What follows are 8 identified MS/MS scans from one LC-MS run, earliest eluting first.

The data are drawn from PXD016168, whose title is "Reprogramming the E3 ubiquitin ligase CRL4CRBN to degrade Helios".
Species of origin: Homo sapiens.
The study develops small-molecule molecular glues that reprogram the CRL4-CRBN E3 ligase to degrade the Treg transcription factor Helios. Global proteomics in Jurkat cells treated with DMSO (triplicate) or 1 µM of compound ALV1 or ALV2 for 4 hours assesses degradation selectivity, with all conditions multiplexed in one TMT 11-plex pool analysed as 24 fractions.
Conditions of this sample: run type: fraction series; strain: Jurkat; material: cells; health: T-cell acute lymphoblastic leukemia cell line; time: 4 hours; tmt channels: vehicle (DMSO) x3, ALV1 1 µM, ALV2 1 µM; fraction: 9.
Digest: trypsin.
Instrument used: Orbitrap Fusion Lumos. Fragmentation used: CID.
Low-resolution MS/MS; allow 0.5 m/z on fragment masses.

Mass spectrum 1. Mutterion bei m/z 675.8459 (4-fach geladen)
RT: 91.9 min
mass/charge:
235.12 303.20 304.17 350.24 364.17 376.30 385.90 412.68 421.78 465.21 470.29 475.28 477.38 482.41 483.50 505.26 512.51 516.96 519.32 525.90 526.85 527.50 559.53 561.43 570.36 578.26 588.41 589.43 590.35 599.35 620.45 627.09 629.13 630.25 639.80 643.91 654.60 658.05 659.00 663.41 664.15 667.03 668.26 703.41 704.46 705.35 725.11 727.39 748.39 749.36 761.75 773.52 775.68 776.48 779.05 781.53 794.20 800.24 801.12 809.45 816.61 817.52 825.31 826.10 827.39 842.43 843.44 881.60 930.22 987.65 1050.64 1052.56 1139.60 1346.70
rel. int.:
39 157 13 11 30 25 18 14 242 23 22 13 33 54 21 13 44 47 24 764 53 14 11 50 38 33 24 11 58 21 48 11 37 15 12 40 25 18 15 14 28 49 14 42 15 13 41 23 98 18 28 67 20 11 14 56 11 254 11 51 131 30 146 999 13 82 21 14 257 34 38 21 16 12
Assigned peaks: y2 +QR 303.20, y5 +AVD 588.41, y6 +D 703.41, y8²⁺ +HL 477.38, y9 +P 1050.64, y9²⁺ 525.90, y14²⁺ 781.53, y17²⁺ +PIS 930.22, y18²⁺ +D 987.65, b3 +[TMT6plex]-SAM 519.32, b4 +A 590.35, b5 +H 727.39, b5²⁺ 364.17, b6 +D 842.43, b6²⁺ 421.78, b7²⁺ +P 470.29, b8 +I 1052.56, b12²⁺ 725.11, b14²⁺ +SD 826.10, b21³⁺ 800.24, y5 M+1 589.43, y6 M+1 704.46, b6 M+1 843.44
Best candidate: [TMT6plex]-SAMAHDPISPVLSDPHLDAVDQR
Probability correct: 99%
Formula: C113[13C]4H187N32[15N]O38S | Mass error: +0.2 ppm

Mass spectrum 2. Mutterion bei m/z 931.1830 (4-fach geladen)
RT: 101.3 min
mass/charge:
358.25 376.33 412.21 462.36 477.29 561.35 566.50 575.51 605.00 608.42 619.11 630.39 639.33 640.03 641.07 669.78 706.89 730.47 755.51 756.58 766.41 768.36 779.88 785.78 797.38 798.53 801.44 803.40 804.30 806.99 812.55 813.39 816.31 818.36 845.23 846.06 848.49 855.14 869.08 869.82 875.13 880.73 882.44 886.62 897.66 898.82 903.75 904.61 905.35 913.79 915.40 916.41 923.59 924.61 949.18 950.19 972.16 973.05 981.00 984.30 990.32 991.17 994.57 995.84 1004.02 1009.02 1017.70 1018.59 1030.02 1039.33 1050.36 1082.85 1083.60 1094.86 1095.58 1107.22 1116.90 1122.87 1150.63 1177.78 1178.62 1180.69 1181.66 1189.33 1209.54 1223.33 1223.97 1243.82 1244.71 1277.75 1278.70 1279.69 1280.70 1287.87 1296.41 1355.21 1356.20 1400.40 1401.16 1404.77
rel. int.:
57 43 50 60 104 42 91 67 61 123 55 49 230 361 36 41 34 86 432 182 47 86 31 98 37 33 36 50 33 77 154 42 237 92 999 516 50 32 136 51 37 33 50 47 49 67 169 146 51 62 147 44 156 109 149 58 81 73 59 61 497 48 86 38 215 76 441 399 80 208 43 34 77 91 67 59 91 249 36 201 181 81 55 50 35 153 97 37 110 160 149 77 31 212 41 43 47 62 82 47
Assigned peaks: y1 +K[TMT6plex] 376.33, y2 +T 477.29, y3 +M 608.42, y4 +F 755.51, y6 +PA 923.59, y6²⁺ 462.36, y7 +C[Carbamidomethyl] 1083.60, y8 +P 1180.69, y9 +P 1277.75, y9²⁺ 639.33, y13²⁺ 845.23, y19²⁺ 1243.82, b1 +[TMT6plex]-Q 358.25, b6 915.40, b12²⁺ 812.55, b13²⁺ +L 869.08, b14²⁺ +C[Carbamidomethyl] 949.18, b15²⁺ +H 1017.70, b17²⁺ +PG 1094.86, b19²⁺ +PC[Carbamidomethyl] 1223.33, b7-H2O 994.57, y4 M+1 756.58, b6 M+1 916.41, y6 M+1 924.61, y8 M+1 1181.66, y9 M+1 1278.70
Best candidate: [TMT6plex]-QPGQDC[Carbamidomethyl]PHSC[Carbamidomethyl]NLLC[Carbamidomethyl]HPGPC[Carbamidomethyl]PPC[Carbamidomethyl]PAFMTK[TMT6plex]
Probability correct: 99%
Formula: C152[13C]8H247N43[15N]2O45S6 | Mass error: +2.0 ppm

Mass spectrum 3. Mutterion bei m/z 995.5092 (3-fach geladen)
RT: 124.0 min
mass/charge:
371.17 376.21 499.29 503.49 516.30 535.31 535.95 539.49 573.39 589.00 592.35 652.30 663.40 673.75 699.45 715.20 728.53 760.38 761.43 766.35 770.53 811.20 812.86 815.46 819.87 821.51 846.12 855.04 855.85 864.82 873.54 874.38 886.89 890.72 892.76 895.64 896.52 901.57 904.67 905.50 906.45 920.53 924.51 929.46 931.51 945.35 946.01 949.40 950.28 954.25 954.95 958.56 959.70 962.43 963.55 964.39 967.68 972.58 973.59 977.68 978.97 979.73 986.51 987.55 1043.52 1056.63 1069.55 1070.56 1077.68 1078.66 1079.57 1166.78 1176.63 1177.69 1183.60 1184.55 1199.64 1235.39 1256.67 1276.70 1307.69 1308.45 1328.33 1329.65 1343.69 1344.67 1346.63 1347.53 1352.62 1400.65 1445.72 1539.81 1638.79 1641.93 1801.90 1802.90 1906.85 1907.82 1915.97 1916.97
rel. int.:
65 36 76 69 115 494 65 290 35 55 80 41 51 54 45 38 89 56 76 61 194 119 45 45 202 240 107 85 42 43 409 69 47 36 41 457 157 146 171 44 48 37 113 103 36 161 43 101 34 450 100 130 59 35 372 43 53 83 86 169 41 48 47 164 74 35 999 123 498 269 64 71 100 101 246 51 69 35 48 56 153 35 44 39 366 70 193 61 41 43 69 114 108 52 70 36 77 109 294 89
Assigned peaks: y3 +PVR 371.17, y6 +TQQ 728.53, y8 +PM[Oxidation] 972.58, y9 +P 1069.55, y9²⁺ 535.31, y10 +N 1183.60, y10²⁺ 592.35, y11 +Y 1346.63, y12 +V 1445.72, y14 +PV 1641.93, y14²⁺ 821.51, b3 +[TMT6plex]-TGQ 516.30, b5 +PF 760.38, b6 +I 873.54, b7 +N 987.55, b9 +PD 1199.64, b10 +G 1256.67, b11 +S 1343.69, b13 +PV 1539.81, b13²⁺ 770.53, b14 +V 1638.79, b14²⁺ 819.87, b15 +Y 1801.90, b15²⁺ 901.57, b16 +N 1915.97, b16²⁺ 958.56, b22²⁺ 1307.69, y11-NH3 1329.65, y21-H2O²⁺ 1177.69, b13-H2O²⁺ 761.43, b14-H2O²⁺ 811.20, b16-H2O²⁺ 949.40, b6 M+1 874.38, y9 M+1 1070.56, y10 M+1 1184.55, b11 M+1 1344.67, y11 M+1 1347.53, b15 M+1 1802.90, b16 M+1 1916.97
Best candidate: [TMT6plex]-TGQPFINPDGSPVVYNPPM[Oxidation]TQQPVR
Probability correct: 99%
Formula: C130[13C]4H207N34[15N]O40S | Mass error: -0.2 ppm

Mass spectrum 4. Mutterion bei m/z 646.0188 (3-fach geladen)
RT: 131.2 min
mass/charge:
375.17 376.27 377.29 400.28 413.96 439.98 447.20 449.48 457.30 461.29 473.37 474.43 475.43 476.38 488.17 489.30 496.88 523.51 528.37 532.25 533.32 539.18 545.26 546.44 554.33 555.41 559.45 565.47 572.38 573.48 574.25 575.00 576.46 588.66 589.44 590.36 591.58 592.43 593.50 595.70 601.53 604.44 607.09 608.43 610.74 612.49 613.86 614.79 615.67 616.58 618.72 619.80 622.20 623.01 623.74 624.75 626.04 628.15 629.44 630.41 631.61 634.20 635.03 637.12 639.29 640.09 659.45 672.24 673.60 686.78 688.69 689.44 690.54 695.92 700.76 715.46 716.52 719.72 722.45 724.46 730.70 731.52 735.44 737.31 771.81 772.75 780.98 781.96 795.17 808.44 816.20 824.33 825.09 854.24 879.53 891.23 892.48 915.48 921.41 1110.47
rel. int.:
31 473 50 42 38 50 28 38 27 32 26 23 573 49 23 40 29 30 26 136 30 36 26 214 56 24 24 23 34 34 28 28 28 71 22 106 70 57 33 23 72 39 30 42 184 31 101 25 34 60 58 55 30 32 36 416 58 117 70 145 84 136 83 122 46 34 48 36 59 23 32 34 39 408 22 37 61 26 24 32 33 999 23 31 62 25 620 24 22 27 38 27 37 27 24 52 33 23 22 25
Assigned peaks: y1 +K[TMT6plex] 376.27, y2 +V 475.43, y3 +A 546.44, y4 +L 659.45, b5 808.44, b6 +I 921.41, b9²⁺ +ADL 610.74, b11²⁺ +GL 695.92, b12²⁺ +A 731.52, b13²⁺ +V 780.98, b4-H2O or b10-H2O²⁺ 630.41, y1 M+1 377.29, y2 M+1 476.38
Best candidate: [TMT6plex]-NGSC[Carbamidomethyl]C[Carbamidomethyl]IADLGLAVK[TMT6plex]
Probability correct: 99%
Formula: C76[13C]8H144N20[15N]2O25S2 | Mass error: +1.1 ppm

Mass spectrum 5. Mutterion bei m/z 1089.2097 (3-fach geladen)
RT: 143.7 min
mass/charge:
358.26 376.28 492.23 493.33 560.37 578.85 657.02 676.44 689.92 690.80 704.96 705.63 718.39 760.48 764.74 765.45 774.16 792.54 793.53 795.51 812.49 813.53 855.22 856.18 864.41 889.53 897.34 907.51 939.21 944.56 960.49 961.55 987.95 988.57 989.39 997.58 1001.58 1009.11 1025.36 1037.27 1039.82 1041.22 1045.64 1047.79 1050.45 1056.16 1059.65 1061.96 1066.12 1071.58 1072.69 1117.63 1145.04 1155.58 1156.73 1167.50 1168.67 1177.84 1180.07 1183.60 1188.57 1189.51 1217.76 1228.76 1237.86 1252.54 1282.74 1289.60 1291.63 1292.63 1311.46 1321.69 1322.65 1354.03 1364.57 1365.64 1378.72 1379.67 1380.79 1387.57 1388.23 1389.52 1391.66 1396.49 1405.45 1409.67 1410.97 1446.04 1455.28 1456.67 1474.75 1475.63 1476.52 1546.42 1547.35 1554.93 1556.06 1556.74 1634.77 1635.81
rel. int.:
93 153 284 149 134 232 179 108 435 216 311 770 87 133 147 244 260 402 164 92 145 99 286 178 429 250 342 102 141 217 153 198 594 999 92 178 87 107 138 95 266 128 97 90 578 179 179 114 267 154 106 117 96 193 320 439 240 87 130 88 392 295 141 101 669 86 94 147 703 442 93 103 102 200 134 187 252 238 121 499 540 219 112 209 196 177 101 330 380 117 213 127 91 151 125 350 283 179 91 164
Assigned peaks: y1 +K[TMT6plex] 376.28, y5 792.54, y6 +D 907.51, y8 +ME 1167.50, y9 +D 1282.74, y13 1634.77, y16²⁺ +SPR 987.95, y17²⁺ +D 1045.64, y22²⁺ 1289.60, y24²⁺ +TM 1405.45, b1 +[TMT6plex]-Q 358.26, b5 760.48, b6 +E 889.53, b7 +A 960.49, b10 +SED 1291.63, b11 +S 1378.72, b18²⁺ 1050.45, b21²⁺ +MED 1237.86, b22²⁺ +F 1311.46, b25²⁺ +GLV 1446.04, b20²⁺ or y20-H2O²⁺ 1180.07, b24²⁺ or y24-H2O²⁺ 1396.49, y5 M+1 793.53, y8 M+1 1168.67, b10 M+1 1292.63
Best candidate: [TMT6plex]-QVTMAEASEDSPRPSAPDMEDFGLVK[TMT6plex]
Probability correct: 99%
Formula: C134[13C]8H227N33[15N]2O48S2 | Mass error: +0.7 ppm

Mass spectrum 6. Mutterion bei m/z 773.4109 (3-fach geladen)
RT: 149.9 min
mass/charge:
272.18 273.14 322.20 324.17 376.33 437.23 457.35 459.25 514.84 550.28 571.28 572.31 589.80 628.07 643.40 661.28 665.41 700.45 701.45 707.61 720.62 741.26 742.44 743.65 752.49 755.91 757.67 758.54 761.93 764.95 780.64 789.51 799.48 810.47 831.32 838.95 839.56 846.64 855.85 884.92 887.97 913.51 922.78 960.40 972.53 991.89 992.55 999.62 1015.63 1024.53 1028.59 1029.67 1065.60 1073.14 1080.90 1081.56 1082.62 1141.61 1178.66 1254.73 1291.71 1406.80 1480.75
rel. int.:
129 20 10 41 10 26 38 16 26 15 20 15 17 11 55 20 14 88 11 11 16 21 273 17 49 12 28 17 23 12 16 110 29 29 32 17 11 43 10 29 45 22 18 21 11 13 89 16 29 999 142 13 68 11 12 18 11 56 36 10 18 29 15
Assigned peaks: y2 +PR 272.18, y16²⁺ 960.40, b10²⁺ 700.45, b11²⁺ +L 757.67, b12²⁺ +M[Oxidation] 831.32, b13²⁺ +I 887.97
Best candidate: [TMT6plex]-IGPYTFVQQHLM[Oxidation]IGTDPR
Probability correct: 90%
Formula: C102[13C]4H165N26[15N]O29S | Mass error: +0.7 ppm

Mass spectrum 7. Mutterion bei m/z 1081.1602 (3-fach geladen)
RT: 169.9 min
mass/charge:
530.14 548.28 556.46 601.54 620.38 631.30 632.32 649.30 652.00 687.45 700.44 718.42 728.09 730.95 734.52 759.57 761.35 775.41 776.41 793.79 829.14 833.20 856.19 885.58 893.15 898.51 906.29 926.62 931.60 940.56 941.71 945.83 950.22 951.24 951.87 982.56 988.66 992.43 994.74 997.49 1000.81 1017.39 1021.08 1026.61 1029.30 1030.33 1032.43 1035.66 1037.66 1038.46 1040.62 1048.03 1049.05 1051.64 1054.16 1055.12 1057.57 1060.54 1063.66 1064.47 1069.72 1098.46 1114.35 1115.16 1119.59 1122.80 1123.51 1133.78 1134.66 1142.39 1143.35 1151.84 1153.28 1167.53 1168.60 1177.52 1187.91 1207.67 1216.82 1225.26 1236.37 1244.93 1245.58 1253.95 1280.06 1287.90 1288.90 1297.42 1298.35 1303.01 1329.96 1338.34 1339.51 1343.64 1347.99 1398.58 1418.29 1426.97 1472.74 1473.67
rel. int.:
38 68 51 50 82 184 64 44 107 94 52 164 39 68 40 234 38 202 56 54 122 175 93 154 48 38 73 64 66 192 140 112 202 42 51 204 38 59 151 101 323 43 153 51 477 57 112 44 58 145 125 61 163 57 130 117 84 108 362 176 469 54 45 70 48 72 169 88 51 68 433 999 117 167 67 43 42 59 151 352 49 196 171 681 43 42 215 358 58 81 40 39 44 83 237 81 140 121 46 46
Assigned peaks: y3 +PM[Oxidation]K[TMT6plex] 620.38, y4 +N 734.52, y9²⁺ 652.00, y10²⁺ +A 687.45, y12²⁺ +GS 759.57, y13²⁺ +F 833.20, y15²⁺ +SM[Oxidation] 950.22, y17²⁺ +GT 1029.30, y19²⁺ +TS 1123.51, y20²⁺ +G 1151.84, y21²⁺ +F 1225.26, y22²⁺ +G 1253.95, y23²⁺ +S 1297.42, y24²⁺ +T 1347.99, y25²⁺ +T 1398.58, y26²⁺ +G 1426.97, y28³⁺ +LF 1038.46, b5 548.28, b6 +T 649.30, b9 +SGF 940.56, b10 +G 997.49, b11 +T 1098.46, b14 +SGT 1343.64, b21²⁺ 1021.08, y18-H2O²⁺ 1063.66, b6-H2O 631.30, b7-H2O 718.42, b8-H2O 775.41, b12-H2O 1167.53, y16²⁺ or y27³⁺ 1000.81, b6-H2O M+1 632.32, b8-H2O M+1 776.41, b9 M+1 941.71, b12-H2O M+1 1168.60
Best candidate: [Acetyl]-SLFGTTSGFGTSGTSM[Oxidation]FGSATTDNHNPM[Oxidation]K[TMT6plex]
Probability correct: 99%
Formula: C134[13C]4H210N35[15N]O50S2 | Mass error: +1.4 ppm

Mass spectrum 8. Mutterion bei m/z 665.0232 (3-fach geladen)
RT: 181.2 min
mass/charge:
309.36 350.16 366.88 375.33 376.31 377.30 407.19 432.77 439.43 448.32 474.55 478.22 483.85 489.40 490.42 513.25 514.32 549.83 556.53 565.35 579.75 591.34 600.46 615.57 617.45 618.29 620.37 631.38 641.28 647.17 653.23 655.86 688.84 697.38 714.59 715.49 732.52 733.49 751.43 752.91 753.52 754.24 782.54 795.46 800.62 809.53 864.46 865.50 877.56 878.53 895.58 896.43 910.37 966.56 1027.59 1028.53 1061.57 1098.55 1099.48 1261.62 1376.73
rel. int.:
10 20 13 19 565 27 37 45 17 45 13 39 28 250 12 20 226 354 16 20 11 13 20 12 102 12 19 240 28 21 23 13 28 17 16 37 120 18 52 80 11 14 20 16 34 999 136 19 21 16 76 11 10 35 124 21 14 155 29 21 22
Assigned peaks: y1 +K[TMT6plex] 376.31, y2 +L 489.40, y3 +Q 617.45, y4 +D 732.52, y5 +Y 895.58, y5²⁺ 448.32, y6 +A 966.56, y6²⁺ 483.85, b5 864.46, b5²⁺ 432.77, b6 +Y 1027.59, b6²⁺ 514.32, b7 +A 1098.55, b7²⁺ 549.83, b8 +Y 1261.62, b8²⁺ 631.38, b9 +D 1376.73, b9²⁺ 688.84, b10²⁺ +Q 752.91, b11²⁺ +L 809.53, y3-NH3 600.46, y4-NH3 715.49, y5-H2O 877.56, b11-H2O²⁺ 800.62, y1 M+1 377.30, y2 M+1 490.42, y3 M+1 618.29, y4 M+1 733.49, b5 M+1 865.50, y5 M+1 896.43, b6 M+1 1028.53, b7 M+1 1099.48
Best candidate: [TMT6plex]-DFQMLYAYDQLK[TMT6plex]
Probability correct: 99%
Formula: C87[13C]8H143N17[15N]2O25S | Mass error: +2.3 ppm